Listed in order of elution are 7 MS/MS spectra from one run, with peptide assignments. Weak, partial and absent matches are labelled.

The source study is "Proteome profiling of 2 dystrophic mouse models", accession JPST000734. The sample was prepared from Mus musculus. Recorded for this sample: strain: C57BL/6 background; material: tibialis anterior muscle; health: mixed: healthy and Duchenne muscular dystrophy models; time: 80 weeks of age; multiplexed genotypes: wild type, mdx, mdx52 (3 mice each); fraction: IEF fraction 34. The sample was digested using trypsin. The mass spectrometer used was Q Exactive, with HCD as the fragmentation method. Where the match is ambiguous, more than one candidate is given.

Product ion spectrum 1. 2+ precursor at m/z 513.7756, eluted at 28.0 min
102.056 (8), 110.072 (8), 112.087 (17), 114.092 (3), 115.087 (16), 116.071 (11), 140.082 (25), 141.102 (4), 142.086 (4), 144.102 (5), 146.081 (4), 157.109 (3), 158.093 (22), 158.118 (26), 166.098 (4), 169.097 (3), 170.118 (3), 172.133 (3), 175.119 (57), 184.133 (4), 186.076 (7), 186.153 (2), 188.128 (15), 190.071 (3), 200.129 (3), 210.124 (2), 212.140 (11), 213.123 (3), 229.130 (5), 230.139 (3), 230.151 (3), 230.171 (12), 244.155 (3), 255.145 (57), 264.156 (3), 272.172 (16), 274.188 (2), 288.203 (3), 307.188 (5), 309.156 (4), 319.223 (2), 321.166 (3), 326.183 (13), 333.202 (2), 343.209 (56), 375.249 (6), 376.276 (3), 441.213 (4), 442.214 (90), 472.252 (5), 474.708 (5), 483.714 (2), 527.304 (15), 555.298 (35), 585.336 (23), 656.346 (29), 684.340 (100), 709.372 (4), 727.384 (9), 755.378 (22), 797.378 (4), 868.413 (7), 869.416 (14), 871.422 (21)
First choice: [+229.1629]-DD[-18.0106]LEAPR
Confidence in the match: 45%
Alternatives: [+229.1629]-D[-18.0106]DLEAPR (prob. 45%)
The fragments leave the site open.
Assigned peaks (best match): {"175.12": "y1 +R", "272.17": "y2 +P", "343.21": "y3 +A", "472.25": "y4 +E", "585.34": "y5 +L", "442.21": "b2 +[+229.1629]-DD[-18.0106]", "555.30": "b3 +L", "684.34": "b4 +E", "755.38": "b5 +A", "157.11": "y1-H2O", "158.09": "y1-NH3", "255.15": "y2-NH3", "326.18": "y3-NH3", "527.30": "a3", "656.35": "a4", "727.38": "a5", "141.10": "internal-AP-CO", "169.10": "internal-AP", "102.06": "imm. E", "112.09": "imm. R-NH3", "230.17": "whole tag"}

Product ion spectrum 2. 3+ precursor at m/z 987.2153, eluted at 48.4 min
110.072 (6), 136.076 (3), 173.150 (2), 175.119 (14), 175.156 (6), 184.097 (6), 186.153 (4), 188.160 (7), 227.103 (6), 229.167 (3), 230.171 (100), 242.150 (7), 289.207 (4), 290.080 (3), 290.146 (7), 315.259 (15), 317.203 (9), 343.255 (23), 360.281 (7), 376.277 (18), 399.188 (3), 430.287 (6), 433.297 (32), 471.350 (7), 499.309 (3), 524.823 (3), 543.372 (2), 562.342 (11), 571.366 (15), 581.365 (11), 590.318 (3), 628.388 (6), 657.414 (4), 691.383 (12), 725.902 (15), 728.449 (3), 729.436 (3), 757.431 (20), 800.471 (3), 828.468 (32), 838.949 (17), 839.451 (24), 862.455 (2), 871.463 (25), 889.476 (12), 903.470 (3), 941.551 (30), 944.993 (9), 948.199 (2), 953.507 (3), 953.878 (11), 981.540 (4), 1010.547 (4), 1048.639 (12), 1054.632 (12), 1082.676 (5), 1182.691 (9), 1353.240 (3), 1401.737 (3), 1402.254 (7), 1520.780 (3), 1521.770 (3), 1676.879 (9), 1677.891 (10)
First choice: [+229.1629]-LK[+100.0160]GEALLQTPEC[+57.0215]EIK[+229.1629]EEGK[+229.1629]
Confidence in the match: 90%
Modifications: a TMT 6/10/11-plex tag on the N-terminus, succinylation on K2, carbamidomethylation on C12, a TMT 6/10/11-plex tag on K15 and a TMT 6/10/11-plex tag on K19
Theoretical neutral mass: 2958.6192 Da
Mass error: +1.6 ppm
Stretches of unproven order: P10-E11, C12-E13
Assigned peaks: {"376.28": "y1 +K[+229.1629]", "433.30": "y2 +G", "562.34": "y3 +E", "691.38": "y4 +E", "1048.64": "y5 +K[+229.1629]", "524.82": "y5^2+", "581.37": "y6^2+ +I", "725.90": "y8^2+ +C[+57.0215]E", "1676.88": "y10 +PE", "838.95": "y10^2+", "889.48": "y11^2+ +T", "953.51": "y12^2+ +Q", "343.26": "b1 +[+229.1629]-L", "571.37": "b2 +K[+100.0160]", "628.39": "b3 +G", "757.43": "b4 +E", "828.47": "b5 +A", "941.55": "b6 +L", "1054.63": "b7 +L", "1182.69": "b8 +Q", "944.99": "y12-NH3^2+", "315.26": "a1", "543.37": "a2", "729.44": "a4", "800.47": "a5", "981.54": "prec-NH3^3+", "227.10": "internal-PE", "242.15": "internal-LQ", "290.08": "internal-EC[+57.0215]", "471.35": "internal-IK[+229.1629]", "230.17": "whole tag", "839.45": "y10^2+ isotope", "1677.89": "y10 isotope"}

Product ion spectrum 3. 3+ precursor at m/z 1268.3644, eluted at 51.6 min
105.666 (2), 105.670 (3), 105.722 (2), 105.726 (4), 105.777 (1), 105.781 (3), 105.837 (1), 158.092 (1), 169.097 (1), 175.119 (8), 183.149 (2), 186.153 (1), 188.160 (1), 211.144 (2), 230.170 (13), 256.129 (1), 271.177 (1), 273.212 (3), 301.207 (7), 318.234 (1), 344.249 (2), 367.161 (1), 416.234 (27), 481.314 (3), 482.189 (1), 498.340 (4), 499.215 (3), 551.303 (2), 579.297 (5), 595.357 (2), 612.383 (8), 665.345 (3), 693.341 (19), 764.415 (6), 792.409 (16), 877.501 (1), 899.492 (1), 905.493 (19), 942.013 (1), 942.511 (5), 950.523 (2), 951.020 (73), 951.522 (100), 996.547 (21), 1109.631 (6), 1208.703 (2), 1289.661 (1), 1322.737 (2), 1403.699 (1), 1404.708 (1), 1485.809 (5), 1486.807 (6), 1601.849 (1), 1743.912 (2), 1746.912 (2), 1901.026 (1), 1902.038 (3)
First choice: unassigned

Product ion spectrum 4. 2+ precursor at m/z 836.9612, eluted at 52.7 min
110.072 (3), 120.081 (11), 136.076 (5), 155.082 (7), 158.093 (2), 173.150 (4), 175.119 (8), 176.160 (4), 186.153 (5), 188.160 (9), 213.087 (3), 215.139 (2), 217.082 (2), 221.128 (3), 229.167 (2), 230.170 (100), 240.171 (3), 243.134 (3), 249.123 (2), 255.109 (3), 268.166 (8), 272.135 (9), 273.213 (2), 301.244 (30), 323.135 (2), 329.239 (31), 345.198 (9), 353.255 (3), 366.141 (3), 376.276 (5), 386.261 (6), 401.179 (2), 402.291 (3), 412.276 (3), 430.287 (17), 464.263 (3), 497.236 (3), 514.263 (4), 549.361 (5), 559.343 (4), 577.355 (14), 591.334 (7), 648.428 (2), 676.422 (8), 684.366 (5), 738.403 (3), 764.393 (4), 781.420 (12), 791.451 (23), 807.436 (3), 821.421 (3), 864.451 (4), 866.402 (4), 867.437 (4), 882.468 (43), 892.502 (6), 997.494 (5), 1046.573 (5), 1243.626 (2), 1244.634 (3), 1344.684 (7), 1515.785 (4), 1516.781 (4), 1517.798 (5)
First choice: [+229.1629]-VTFVDTPGIIEN[-17.0265]R
Confidence in the match: 75%
Assigned peaks: {"175.12": "y1 +R", "272.14": "y2 +N[-17.0265]", "401.18": "y3 +E", "514.26": "y4 +I", "684.37": "y6 +GI", "781.42": "y7 +P", "882.47": "y8 +T", "997.49": "y9 +D", "1243.63": "y11 +FV", "1344.68": "y12 +T", "329.24": "b1 +[+229.1629]-V", "430.29": "b2 +T", "577.36": "b3 +F", "676.42": "b4 +V", "791.45": "b5 +D", "892.50": "b6 +T", "1046.57": "b8 +PG", "158.09": "y1-NH3", "255.11": "y2-NH3", "497.24": "y4-NH3", "764.39": "y7-NH3", "864.45": "y8-H2O", "412.28": "b2-H2O", "559.34": "b3-H2O", "301.24": "a1", "402.29": "a2", "549.36": "a3", "648.43": "a4", "155.08": "internal-PG", "215.14": "internal-IE-CO", "217.08": "internal-DT", "221.13": "internal-TF-CO", "243.13": "internal-IE", "249.12": "internal-TF", "268.17": "internal-PGI", "120.08": "imm. F", "230.17": "whole tag", "1244.63": "y11 isotope"}

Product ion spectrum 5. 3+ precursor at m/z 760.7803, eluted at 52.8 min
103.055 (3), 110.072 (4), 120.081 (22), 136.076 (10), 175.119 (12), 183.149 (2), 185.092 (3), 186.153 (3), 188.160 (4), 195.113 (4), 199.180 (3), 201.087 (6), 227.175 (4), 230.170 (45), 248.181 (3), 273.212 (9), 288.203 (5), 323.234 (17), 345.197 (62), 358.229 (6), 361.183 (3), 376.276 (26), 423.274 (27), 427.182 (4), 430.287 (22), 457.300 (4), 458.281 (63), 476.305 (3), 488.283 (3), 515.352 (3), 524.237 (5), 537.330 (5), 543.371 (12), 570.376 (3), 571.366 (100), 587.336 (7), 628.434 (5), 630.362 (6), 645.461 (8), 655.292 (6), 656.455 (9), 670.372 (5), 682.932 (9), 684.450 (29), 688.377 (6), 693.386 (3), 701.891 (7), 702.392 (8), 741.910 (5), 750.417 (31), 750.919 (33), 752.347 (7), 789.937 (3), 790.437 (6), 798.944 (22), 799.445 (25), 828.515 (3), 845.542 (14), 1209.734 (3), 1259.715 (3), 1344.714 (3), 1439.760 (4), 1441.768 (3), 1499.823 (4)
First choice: [+229.1629]-DILIPPE[+14.0157]GELDAELRK[+229.1629]
Confidence in the match: 90%
Modifications: a TMT 6/10/11-plex tag on the N-terminus, methylation on E7 and a TMT 6/10/11-plex tag on K16
Theoretical neutral mass: 2279.3142 Da
Mass error: +2.1 ppm
Stretches of unproven order: G8-E9, L10-D11, A12-E13, L14-R15
Assigned peaks: {"376.28": "y1 +K[+229.1629]", "645.46": "y3 +LR", "323.23": "y3^2+", "845.54": "y5 +AE", "423.27": "y5^2+", "537.33": "y7^2+ +LD", "1259.72": "y9 +GE", "630.36": "y9^2+", "701.89": "y10^2+ +E[+14.0157]", "1499.82": "y11 +P", "750.42": "y11^2+", "798.94": "y12^2+ +P", "345.20": "b1 +[+229.1629]-D", "458.28": "b2 +I", "571.37": "b3 +L", "684.45": "b4 +I", "515.35": "y2-NH3", "628.43": "y3-NH3", "828.52": "y5-NH3", "741.91": "y11-NH3^2+", "789.94": "y12-H2O^2+", "790.44": "y12-NH3^2+", "430.29": "a2", "543.37": "a3", "656.46": "a4", "195.11": "internal-PP", "199.18": "internal-IL-CO", "201.09": "internal-E[+14.0157]G", "227.18": "internal-IL", "427.18": "internal-PE[+14.0157]GE", "524.24": "internal-PPE[+14.0157]GE", "655.29": "internal-PE[+14.0157]GELD", "230.17": "whole tag", "702.39": "y10^2+ isotope", "750.92": "y11^2+ isotope", "799.45": "y12^2+ isotope"}

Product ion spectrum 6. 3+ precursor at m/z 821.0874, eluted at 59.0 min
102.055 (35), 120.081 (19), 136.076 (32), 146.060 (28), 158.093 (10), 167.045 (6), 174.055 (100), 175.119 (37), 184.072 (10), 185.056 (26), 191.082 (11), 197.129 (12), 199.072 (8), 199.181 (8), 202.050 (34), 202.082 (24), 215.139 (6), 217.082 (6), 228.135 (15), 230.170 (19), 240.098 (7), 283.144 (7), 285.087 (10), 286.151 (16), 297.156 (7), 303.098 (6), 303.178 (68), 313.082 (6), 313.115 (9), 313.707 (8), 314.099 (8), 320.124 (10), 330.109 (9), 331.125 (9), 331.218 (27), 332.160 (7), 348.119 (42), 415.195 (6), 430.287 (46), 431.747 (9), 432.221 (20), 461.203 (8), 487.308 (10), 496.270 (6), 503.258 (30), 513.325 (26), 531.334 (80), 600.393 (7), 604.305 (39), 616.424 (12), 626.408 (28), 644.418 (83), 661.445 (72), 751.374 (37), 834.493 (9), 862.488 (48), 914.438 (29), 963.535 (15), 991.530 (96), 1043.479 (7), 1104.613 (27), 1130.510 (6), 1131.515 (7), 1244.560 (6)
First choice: [+229.1629]-TVTIW[+31.9898]EIINSEYFTAEQR
Confidence in the match: 90%
Modifications: a TMT 6/10/11-plex tag on the N-terminus and dioxidation on W5
Theoretical neutral mass: 2460.2376 Da
Mass error: +1.1 ppm
Stretches of unproven order: none
Assigned peaks: {"175.12": "y1 +R", "303.18": "y2 +Q", "432.22": "y3 +E", "503.26": "y4 +A", "604.31": "y5 +T", "751.37": "y6 +F", "914.44": "y7 +Y", "1043.48": "y8 +E", "1130.51": "y9 +S", "1244.56": "y10 +N", "331.22": "b1 +[+229.1629]-T", "430.29": "b2 +V", "531.33": "b3 +T", "644.42": "b4 +I", "862.49": "b5 +W[+31.9898]", "991.53": "b6 +E", "1104.61": "b7 +I", "158.09": "y1-NH3", "286.15": "y2-NH3", "415.20": "y3-NH3", "513.33": "b3-H2O", "626.41": "b4-H2O", "616.42": "a4", "834.49": "a5", "963.54": "a6", "184.07": "internal-NS-H2O", "197.13": "internal-TI-H2O", "199.07": "internal-SE-H2O", "202.08": "internal-NS", "215.14": "internal-TI", "217.08": "internal-SE", "228.14": "internal-IN", "313.12": "internal-NSE-H2O", "320.12": "internal-W[+31.9898]E-CO", "330.11": "internal-W[+31.9898]E-H2O", "331.13": "internal-NSE", "332.16": "internal-IW[+31.9898]", "348.12": "internal-W[+31.9898]E", "461.20": "internal-IW[+31.9898]E", "102.06": "imm. E", "120.08": "imm. F", "136.08": "imm. Y", "230.17": "whole tag", "1131.52": "y9 isotope"}

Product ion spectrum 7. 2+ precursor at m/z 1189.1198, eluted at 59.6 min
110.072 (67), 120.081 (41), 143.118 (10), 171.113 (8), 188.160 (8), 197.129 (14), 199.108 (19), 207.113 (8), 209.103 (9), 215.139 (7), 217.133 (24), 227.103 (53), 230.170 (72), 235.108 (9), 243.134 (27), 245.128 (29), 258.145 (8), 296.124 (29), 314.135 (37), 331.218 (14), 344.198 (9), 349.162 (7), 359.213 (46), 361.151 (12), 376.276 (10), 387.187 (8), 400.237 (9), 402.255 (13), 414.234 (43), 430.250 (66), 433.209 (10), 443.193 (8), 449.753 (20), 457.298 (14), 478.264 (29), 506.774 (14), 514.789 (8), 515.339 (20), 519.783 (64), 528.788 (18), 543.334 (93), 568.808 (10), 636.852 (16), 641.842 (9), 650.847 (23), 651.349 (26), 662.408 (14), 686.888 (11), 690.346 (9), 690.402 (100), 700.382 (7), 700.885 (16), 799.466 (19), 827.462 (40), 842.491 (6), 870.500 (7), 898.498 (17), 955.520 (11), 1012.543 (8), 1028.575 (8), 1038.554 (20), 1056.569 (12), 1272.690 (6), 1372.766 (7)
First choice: [+229.1629]-EAIFHAGTPFVPESFSGLEL
Confidence in the match: 99%
Modifications: a TMT 6/10/11-plex tag on the N-terminus
Theoretical neutral mass: 2376.2205 Da
Mass error: +1.9 ppm
Stretches of unproven order: P9-F10, P12-L20
Assigned peaks: {"359.21": "b1 +[+229.1629]-E", "430.25": "b2 +A", "543.33": "b3 +I", "690.40": "b4 +F", "827.46": "b5 +H", "898.50": "b6 +A", "955.52": "b7 +G", "1056.57": "b8 +T", "650.85": "b10^2+ +PF", "700.38": "b11^2+ +V", "243.13": "y2-H2O", "1038.55": "b8-H2O", "641.84": "b10-H2O^2+", "331.22": "a1", "402.26": "a2", "515.34": "a3", "662.41": "a4", "799.47": "a5", "870.50": "a6", "1028.58": "a8", "143.12": "internal-GL-CO", "171.11": "internal-GL", "197.13": "internal-VP", "199.11": "internal-TP", "207.11": "internal-SF-CO", "209.10": "internal-HA", "217.13": "internal-PF-CO", "227.10": "internal-PE", "235.11": "internal-SF", "245.13": "internal-PF", "258.15": "internal-SGL", "296.12": "internal-PES-H2O", "314.14": "internal-PES", "344.20": "internal-PFV", "387.19": "internal-SGLE", "110.07": "imm. H", "120.08": "imm. F", "230.17": "whole tag", "651.35": "b10^2+ isotope"}